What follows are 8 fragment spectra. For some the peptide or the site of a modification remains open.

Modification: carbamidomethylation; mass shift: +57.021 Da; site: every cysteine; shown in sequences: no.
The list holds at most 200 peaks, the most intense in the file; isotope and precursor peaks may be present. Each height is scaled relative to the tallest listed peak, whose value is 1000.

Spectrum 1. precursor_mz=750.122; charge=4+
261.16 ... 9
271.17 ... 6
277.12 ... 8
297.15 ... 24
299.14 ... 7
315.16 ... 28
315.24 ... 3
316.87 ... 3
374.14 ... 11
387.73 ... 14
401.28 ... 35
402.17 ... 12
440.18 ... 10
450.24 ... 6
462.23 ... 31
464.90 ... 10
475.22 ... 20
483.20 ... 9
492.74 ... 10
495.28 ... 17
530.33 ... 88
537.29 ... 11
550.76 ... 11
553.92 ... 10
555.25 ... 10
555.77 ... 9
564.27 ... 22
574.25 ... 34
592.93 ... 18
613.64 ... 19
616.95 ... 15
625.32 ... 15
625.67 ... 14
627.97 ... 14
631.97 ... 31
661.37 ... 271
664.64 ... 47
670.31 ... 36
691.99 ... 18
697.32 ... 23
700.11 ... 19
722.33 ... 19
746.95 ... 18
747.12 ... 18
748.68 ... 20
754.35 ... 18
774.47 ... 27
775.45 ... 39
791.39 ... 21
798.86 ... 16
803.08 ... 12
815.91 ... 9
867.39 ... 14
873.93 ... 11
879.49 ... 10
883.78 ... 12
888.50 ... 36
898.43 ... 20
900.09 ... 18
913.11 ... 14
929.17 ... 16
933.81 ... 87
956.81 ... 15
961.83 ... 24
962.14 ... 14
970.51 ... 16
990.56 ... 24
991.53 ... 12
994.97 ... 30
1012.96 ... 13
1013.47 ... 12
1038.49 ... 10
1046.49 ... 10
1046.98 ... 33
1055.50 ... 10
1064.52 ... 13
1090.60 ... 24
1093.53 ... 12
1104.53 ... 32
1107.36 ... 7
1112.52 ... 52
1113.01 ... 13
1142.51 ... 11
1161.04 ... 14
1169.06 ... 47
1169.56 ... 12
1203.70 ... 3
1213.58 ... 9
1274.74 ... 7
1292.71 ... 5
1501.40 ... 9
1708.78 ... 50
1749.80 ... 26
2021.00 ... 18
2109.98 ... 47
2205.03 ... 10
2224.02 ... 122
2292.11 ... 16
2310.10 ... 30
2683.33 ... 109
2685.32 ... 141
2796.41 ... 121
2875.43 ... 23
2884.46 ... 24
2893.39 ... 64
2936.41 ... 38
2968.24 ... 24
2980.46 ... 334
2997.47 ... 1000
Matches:
1. NSLFEYQKN(deam)N(deam)KDSHSLTTNIMEILR (55%)
2. NSLFEYQ(deam)KN(deam)NKDSHSLTTNIMEILR (20%)
3. NSLFEYQ(deam)KNN(deam)KDSHSLTTNIMEILR (15%)
From protein: Fibrinogen alpha chain (FGA, P02671)
Protein's organism: Homo sapiens
Explained peaks (top candidate):
ion	m/z
y3	401.28
y4	530.33
y5	661.37
y6	774.47
y6^2	387.73
y7	888.50
y8^2	495.28
y9	1090.60
y10	1203.70
y15^2	879.49
y20^3	803.08
y22	2683.33
y23	2796.41
y24^3	961.83
b3	315.16
b4	462.23
b6	754.35
b17^3	670.31
b18	2109.98
b18^2	1055.50
b19	2224.02
b19^2	1112.52
b20^2	1169.06
y9-NH3^2	537.29
b3-H2O	297.15
b5-NH3	574.25
b18-H2O^2	1046.49
b18-NH3^2	1046.98
parent	2997.47
b19^2 isotope	1113.01
b20^2 isotope	1169.56

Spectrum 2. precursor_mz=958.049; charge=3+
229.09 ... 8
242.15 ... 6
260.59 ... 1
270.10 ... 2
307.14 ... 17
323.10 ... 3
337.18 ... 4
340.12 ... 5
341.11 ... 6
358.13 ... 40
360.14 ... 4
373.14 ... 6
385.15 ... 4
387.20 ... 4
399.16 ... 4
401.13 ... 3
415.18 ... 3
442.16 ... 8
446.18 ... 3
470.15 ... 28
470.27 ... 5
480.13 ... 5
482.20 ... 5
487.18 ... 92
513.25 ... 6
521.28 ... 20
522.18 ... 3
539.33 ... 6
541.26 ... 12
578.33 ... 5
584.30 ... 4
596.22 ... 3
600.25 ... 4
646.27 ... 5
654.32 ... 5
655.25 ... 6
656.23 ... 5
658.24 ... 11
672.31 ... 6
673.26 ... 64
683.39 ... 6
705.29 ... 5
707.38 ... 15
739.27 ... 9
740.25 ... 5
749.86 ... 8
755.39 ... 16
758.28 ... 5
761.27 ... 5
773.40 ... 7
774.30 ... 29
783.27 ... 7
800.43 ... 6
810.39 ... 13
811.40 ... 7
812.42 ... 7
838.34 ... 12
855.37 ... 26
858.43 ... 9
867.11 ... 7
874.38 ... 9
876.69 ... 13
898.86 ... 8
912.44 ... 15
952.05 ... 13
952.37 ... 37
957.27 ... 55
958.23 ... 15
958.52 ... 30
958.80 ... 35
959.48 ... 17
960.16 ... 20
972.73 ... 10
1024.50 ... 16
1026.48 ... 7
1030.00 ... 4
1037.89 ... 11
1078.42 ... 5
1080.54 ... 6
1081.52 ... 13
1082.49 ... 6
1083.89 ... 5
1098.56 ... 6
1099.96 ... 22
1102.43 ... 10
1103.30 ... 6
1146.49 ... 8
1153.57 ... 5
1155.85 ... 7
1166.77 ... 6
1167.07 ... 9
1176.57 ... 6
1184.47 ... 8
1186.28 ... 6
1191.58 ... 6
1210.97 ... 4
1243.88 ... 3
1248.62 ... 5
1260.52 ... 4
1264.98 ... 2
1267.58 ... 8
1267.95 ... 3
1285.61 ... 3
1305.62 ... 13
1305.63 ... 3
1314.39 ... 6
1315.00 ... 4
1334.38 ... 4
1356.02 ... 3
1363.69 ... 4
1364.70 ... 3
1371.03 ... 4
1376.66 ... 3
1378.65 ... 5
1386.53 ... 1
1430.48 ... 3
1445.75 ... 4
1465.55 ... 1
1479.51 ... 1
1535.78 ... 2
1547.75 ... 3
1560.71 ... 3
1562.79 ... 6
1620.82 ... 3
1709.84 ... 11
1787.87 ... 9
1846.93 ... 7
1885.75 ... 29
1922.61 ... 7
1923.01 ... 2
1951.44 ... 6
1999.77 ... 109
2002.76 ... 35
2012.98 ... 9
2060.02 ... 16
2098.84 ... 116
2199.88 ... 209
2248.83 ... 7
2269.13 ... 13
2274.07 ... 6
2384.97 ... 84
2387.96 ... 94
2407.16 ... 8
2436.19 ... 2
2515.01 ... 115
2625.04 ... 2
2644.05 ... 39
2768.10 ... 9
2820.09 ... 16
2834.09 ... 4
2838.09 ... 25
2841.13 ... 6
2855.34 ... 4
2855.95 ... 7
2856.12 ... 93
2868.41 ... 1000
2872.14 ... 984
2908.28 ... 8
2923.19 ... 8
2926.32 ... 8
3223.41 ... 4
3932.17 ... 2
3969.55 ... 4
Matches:
1. NNEEWTVDSCTECHCQN(deam)SVTICK (65%)
2. NNEEWTVDSCTECHCQ(deam)NSVTICK (20%)
3. another sequence or form (15%)
From protein: Thrombospondin-1 (THBS1, P07996)
Protein's organism: Homo sapiens
Explained peaks (top candidate):
ion	m/z
y2	307.14
y4	521.28
y6	707.38
y16	1999.77
y17	2098.84
y18	2199.88
y20	2515.01
y21	2644.05
b2	229.09
b3	358.13
b4	487.18
b5	673.26
b6	774.30
b12	1465.55
y19-H2O^2	1184.47
y22-NH3^2	1371.03
b3-H2O	340.12
b3-NH3	341.11
b4-NH3	470.15
b5-H2O	655.25
b5-NH3	656.23
b7-H2O	855.37
parent-H2O^3	952.05
parent-NH3^3	952.37
parent	2872.14
int(NEE)	373.14
int(WTV)	387.20

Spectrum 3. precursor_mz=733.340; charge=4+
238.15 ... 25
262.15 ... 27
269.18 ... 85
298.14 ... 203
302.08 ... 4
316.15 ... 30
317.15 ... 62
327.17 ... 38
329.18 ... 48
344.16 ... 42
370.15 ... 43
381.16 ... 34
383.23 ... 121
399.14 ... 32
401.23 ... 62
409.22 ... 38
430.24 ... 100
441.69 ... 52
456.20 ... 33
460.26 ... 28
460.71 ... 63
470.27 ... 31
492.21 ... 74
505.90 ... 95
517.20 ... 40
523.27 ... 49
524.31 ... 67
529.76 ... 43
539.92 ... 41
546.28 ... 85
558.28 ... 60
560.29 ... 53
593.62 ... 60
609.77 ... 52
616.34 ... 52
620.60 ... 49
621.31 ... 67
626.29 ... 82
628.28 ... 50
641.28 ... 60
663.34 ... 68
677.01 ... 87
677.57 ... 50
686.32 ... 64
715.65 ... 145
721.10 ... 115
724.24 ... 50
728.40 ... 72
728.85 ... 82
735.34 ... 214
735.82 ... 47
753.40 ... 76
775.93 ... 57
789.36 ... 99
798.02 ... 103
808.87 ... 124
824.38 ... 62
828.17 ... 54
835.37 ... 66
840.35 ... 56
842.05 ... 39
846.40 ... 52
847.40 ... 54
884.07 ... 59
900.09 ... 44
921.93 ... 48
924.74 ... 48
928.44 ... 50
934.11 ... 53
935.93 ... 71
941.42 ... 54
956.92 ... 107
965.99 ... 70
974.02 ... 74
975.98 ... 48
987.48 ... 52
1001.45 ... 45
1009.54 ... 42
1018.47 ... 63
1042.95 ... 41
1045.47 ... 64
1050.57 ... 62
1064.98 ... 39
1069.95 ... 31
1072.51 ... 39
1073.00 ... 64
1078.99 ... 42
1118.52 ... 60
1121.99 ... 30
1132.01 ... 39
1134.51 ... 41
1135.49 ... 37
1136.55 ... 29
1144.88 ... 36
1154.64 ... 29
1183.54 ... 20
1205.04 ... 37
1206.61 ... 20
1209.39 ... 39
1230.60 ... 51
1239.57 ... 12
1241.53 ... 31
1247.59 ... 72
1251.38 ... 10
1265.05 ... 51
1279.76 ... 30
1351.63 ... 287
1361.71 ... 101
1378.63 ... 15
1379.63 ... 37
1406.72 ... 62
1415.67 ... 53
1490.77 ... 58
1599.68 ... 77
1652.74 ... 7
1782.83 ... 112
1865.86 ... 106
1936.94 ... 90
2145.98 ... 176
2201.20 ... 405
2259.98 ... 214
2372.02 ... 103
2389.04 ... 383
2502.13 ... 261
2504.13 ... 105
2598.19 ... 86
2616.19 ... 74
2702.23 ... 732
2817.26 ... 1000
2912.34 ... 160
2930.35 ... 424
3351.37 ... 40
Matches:
1. IDSLLEN(deam)DRQQ(deam)THMLDVMQDHFSR (50%)
2. IDSLLEN(deam)DRQ(deam)QTHMLDVMQDHFSR (45%)
3. IDSLLENDRQ(deam)Q(deam)THMLDVMQDHFSR (5%)
From protein: Clusterin (CLU, P10909)
Protein's organism: Homo sapiens
Explained peaks (top candidate):
ion	m/z
y2	262.15
y3	409.22
y4	546.28
y6	789.36
y7^2	460.71
y9	1134.51
y10	1247.59
y11	1378.63
y12^3	505.90
y13^2	808.87
y17^2	1073.00
y17^3	715.65
y18	2259.98
y19	2389.04
y20	2502.13
y22	2702.23
y22^2	1351.63
y23	2817.26
b3	316.15
b12	1415.67
y8-H2O	1001.45
y13-NH3	1599.68
y18-NH3^2	1121.99
y19-NH3	2372.02
y21-NH3	2598.19
b3-H2O	298.14
b5-H2O	524.31
b21-H2O	2504.13
parent-H2O^4	728.85
parent	2930.35
int(THM)	370.15

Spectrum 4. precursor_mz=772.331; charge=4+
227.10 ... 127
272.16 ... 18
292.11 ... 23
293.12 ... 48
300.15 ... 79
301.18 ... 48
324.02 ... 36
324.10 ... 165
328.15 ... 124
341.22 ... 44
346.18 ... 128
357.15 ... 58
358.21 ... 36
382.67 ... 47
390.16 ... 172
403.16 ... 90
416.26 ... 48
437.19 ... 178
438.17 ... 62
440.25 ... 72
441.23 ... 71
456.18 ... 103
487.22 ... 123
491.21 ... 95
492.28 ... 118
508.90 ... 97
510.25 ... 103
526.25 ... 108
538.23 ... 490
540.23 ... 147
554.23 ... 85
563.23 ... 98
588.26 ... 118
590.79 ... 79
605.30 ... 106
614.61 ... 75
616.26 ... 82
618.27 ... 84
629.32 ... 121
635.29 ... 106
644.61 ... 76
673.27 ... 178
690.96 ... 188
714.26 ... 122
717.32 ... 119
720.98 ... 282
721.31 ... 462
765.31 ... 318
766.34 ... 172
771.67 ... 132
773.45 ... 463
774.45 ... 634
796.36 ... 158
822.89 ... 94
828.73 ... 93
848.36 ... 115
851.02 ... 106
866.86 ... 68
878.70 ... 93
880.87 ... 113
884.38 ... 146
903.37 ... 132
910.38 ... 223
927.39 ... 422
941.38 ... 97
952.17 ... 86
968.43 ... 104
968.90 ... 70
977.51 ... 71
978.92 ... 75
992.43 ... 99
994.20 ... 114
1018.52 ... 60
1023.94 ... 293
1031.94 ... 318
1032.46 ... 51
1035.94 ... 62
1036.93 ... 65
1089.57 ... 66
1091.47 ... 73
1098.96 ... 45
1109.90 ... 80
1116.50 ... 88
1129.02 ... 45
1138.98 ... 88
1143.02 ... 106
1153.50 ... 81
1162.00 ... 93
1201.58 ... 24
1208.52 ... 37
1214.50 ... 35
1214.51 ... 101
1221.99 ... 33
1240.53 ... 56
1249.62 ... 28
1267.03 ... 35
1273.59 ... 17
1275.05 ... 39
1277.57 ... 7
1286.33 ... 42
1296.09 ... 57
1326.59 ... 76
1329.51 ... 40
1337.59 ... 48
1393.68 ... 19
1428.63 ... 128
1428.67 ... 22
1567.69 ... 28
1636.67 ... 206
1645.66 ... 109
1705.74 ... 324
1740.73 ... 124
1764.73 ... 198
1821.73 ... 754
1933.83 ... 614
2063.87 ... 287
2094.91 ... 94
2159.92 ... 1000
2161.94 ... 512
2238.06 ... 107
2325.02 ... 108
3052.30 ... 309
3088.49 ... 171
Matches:
1. YCLTPEYPELGEPAHNHHAHN(deam)YYN(deam)SA (35%)
2. YCLTPEYPELGEPAHN(deam)HHAHN(deam)YYNSA (25%)
3. YCLTPEYPELGEPAHN(deam)HHAHNYYN(deam)SA (20%)
4. another sequence or form (20%)
Explained peaks (top candidate):
ion	m/z
y3	292.11
y8	941.38
y11	1329.51
y17	1933.83
y18^2	1031.94
y19	2159.92
y20^2	1162.00
y22^2	1275.05
b2	324.10
b3	437.19
b4	538.23
b5	635.29
b7	927.39
b9	1153.50
int(LTPE)	441.23
int(PEYP)	487.22
int(PEYPE)	616.26

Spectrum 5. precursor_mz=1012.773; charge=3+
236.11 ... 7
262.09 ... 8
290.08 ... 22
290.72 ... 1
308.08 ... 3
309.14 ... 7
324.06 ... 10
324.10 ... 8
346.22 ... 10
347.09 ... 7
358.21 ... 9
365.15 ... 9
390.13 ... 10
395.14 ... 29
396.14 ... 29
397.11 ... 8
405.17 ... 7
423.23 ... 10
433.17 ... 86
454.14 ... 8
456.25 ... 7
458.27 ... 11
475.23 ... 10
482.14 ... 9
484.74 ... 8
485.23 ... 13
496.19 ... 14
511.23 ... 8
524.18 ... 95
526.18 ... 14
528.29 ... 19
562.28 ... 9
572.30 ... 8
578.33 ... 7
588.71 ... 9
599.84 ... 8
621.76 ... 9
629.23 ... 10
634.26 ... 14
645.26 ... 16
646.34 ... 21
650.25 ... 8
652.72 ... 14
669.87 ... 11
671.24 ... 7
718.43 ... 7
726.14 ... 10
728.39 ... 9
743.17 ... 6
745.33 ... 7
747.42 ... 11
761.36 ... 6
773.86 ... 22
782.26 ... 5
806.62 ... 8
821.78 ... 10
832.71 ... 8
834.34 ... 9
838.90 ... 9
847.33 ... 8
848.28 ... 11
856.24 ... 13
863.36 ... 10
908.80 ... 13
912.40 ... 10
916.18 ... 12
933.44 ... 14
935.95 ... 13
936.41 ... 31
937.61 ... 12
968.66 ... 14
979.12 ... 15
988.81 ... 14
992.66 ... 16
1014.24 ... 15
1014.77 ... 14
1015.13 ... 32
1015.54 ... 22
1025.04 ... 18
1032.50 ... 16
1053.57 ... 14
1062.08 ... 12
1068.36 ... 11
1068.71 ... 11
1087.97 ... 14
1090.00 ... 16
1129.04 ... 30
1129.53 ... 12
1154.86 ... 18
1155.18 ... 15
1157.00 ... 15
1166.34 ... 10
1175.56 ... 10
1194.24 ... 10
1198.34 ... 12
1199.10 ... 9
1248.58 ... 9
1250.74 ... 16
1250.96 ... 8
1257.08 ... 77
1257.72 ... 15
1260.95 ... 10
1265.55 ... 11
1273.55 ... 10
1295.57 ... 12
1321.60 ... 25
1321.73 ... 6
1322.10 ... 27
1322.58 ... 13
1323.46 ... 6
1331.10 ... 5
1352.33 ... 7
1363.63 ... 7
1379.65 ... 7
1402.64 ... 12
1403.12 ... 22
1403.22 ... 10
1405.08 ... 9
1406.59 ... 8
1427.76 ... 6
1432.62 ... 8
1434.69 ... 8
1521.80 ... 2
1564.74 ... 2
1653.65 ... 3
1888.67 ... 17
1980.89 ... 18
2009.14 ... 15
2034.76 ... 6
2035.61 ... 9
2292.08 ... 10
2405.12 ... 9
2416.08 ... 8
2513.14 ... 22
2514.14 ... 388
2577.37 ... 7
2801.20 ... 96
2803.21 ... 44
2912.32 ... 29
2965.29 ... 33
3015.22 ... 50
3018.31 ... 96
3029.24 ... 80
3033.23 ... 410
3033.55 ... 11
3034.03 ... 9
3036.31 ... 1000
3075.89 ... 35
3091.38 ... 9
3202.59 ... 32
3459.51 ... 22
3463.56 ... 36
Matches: not identified

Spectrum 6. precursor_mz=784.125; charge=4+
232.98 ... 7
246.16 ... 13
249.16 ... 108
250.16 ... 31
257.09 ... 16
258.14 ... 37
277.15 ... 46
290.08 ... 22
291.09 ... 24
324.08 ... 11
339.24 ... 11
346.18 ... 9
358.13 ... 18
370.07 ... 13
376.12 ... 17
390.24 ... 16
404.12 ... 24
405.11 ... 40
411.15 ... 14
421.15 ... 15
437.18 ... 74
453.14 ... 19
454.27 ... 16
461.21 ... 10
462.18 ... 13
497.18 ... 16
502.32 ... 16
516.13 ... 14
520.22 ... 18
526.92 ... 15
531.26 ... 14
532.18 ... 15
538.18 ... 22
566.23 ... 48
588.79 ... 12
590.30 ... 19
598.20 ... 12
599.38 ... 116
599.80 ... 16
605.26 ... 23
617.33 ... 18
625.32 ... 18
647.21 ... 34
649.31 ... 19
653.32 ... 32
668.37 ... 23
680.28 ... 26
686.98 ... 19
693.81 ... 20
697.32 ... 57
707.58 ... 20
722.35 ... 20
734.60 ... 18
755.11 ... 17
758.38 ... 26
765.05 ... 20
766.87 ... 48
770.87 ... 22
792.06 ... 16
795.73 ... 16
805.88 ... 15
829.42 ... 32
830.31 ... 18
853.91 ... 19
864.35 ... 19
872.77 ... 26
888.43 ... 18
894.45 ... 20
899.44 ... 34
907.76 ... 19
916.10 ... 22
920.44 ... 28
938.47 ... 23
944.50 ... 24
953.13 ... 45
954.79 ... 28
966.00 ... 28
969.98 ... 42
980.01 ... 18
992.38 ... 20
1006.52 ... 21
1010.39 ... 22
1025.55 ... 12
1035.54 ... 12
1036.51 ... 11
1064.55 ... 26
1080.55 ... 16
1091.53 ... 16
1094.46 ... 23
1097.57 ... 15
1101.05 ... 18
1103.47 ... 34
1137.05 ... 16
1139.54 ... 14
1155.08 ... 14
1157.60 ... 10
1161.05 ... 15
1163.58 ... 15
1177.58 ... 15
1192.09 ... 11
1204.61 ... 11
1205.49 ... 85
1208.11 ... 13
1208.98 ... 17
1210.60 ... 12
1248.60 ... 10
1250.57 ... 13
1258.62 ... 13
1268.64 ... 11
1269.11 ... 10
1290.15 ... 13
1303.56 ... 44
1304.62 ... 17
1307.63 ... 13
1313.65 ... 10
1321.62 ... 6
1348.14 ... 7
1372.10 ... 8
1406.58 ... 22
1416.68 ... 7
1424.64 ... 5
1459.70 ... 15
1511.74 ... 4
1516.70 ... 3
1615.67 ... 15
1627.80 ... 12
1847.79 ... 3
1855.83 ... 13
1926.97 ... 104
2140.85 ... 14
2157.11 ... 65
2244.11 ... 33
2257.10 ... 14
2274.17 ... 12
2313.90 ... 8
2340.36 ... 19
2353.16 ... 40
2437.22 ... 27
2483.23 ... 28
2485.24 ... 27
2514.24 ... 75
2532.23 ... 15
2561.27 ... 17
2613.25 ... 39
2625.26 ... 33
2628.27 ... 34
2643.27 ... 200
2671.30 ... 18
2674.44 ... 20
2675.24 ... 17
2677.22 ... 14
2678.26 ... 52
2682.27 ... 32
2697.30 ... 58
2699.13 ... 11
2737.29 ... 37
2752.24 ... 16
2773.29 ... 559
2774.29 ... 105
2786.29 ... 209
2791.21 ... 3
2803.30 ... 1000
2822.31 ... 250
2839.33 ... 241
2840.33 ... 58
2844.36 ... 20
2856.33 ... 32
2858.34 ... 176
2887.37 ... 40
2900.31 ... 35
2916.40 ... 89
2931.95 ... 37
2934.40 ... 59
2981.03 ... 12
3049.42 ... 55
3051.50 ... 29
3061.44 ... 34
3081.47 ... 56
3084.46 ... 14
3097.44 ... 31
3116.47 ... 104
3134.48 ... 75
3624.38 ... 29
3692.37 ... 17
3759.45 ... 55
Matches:
1. YICENQDSISSK(hex)LKECCEKPLLEK (15%)
2. YICENQDSISSKLK(hex)ECCEKPLLEK (15%)
3. YICENQDSISSKLKECCEK(hex)PLLEK (5%)
4. another sequence or form (65%)
Explained peaks (top candidate):
ion	m/z
y4	502.32
y5	599.38
y9^2	588.79
y10^2	653.32
y18^2	1163.58
y21	2697.30
y22^3	953.13
b2	277.15
b3	437.18
b4	566.23
b5	680.28
b8	1010.39
b22	2858.34
y2-H2O	258.14
y11-NH3	1416.68
y17-NH3^2	1097.57
y18-NH3^2	1155.08
y19-NH3	2437.22
y22-H2O	2839.33
b8-H2O	992.38
a2	249.16
a2 isotope	250.16
y22-H2O isotope	2840.33

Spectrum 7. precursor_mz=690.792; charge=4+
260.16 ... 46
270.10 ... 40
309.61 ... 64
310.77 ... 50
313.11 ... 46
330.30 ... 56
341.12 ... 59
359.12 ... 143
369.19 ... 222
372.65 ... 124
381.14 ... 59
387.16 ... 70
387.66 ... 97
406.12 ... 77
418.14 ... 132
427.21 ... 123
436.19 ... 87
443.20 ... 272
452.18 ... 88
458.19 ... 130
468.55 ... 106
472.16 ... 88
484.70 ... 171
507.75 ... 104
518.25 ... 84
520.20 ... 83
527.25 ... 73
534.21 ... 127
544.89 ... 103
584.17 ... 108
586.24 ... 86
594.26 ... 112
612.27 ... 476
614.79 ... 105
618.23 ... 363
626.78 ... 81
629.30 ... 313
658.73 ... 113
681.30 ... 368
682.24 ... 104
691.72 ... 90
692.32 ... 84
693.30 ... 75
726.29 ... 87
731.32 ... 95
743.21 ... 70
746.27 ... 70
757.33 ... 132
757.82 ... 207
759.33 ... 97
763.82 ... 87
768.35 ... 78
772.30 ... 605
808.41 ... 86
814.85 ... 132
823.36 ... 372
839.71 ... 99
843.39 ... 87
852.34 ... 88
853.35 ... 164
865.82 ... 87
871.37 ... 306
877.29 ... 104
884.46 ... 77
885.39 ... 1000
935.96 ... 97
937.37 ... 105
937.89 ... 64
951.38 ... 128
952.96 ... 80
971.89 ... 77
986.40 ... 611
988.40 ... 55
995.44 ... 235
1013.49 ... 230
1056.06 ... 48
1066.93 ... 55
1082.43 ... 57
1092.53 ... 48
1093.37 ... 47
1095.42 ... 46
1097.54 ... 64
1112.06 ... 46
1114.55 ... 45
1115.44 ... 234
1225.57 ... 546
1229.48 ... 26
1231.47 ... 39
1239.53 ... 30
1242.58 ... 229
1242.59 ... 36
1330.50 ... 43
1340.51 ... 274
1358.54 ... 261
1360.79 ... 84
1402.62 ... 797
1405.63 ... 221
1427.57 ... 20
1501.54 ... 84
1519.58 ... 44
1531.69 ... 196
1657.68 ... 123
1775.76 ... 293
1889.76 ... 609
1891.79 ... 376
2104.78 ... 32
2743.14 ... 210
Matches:
1. RPDGEGCVDENECQTKPGICEN(-nh3)GR (70%)
2. another sequence or form (30%)
Explained peaks:
ion	m/z
y4	458.19
y5	618.23
y6	731.32
y8	885.39
y8^2	443.20
y9	1013.49
y10	1114.55
y11	1242.58
y12	1402.62
y13	1531.69
y14^2	823.36
y16	1889.76
b3	369.19
b6	612.27
b7	772.30
b8	871.37
b8^2	436.19
b9	986.40
b10	1115.44
b11	1229.48
b12	1358.54
y11-NH3	1225.57
y12-NH3^2	693.30
y13-H2O^2	757.33
y13-NH3^2	757.82
y14-NH3^2	814.85
b6-H2O	594.26
b8-H2O	853.35
b9-H2O^2	484.70
b12-H2O	1340.51
b13-NH3	1501.54
b15-NH3^2	865.82
a8	843.39
int(DEN)	359.12
int(ECQ)	418.14

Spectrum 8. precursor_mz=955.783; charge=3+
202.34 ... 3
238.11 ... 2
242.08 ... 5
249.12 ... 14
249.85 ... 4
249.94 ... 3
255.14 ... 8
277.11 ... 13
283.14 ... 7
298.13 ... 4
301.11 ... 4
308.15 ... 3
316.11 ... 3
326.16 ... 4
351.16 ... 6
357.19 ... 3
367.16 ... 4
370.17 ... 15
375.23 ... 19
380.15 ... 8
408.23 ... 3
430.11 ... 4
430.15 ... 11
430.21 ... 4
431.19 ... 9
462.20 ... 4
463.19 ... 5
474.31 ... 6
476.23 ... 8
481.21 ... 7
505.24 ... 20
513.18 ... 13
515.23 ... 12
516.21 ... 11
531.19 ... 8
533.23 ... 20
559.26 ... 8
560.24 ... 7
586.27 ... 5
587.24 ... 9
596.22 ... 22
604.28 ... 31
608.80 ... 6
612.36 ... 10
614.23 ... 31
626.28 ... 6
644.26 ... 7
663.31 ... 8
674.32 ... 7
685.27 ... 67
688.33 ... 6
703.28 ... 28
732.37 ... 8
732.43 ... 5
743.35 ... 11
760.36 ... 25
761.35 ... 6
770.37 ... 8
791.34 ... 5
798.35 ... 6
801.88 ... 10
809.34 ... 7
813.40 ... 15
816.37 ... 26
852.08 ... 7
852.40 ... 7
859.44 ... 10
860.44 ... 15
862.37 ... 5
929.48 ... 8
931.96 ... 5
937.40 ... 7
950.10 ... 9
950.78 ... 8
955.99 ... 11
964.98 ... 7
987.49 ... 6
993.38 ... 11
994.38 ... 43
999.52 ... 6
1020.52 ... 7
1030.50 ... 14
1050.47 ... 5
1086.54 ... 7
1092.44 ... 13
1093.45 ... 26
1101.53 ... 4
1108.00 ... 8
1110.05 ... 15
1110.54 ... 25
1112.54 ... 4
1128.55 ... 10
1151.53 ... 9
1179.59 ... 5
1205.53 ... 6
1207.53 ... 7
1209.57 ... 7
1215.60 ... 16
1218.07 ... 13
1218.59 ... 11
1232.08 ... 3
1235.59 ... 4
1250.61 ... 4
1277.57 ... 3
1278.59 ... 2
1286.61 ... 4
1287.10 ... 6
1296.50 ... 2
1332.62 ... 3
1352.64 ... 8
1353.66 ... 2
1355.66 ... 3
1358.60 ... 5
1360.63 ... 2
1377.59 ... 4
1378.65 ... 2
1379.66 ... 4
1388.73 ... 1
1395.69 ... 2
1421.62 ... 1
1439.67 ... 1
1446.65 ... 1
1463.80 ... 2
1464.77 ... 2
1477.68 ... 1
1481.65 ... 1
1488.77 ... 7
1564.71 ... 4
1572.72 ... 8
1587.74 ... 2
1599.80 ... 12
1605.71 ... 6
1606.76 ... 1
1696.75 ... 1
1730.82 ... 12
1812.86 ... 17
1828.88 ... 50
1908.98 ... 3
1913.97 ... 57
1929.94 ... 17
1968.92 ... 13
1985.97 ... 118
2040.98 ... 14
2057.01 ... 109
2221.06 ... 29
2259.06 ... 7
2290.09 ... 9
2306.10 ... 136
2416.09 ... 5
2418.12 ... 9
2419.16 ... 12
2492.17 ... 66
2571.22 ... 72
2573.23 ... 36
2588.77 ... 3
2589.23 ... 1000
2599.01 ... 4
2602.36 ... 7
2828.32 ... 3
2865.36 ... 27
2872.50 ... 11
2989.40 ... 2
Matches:
1. FEPGQSYAGVVQYSHSQMQ(deam)EHVSLR (45%)
2. FEPGQSYAGVVQYSHSQ(deam)MQEHVSLR (35%)
3. another sequence or form (20%)
From protein: Collagen alpha-1(VI) chain (COL6A1, P12109)
Protein's organism: Homo sapiens
Explained peaks (top candidate):
ion	m/z
y3	375.23
y4	474.31
y9	1128.55
y10	1215.60
y11	1352.64
y12	1439.67
y13^2	801.88
y14	1730.82
y16^2	964.98
y17	1985.97
y18	2057.01
y19^2	1110.54
y21^2	1218.07
y22	2492.17
y23	2589.23
b2	277.11
b4	431.19
b5	559.26
b7	809.34
b9	937.40
y15-NH3	1812.86
y17-NH3	1968.92
y19-H2O^2	1101.53
y20-NH3	2290.09
y21-NH3	2418.12
y21-NH3^2	1209.57
y23-H2O	2571.22
y23-NH3^2	1286.61
b7-H2O	791.34
b8-H2O	862.37
a2	249.12
parent-NH3^3	950.10
parent	2865.36
int(PGQ)	283.14
int(PGQS)	370.17
int(PGQSYA)	604.28
y23-NH3^2 isotope	1287.10

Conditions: Sample organism: Homo sapiens. The proteins underwent trypsin digestion. The spectra were recorded on timsTOF Pro. Fragment peaks have been charge-reduced to 1+ wherever their charge could be determined.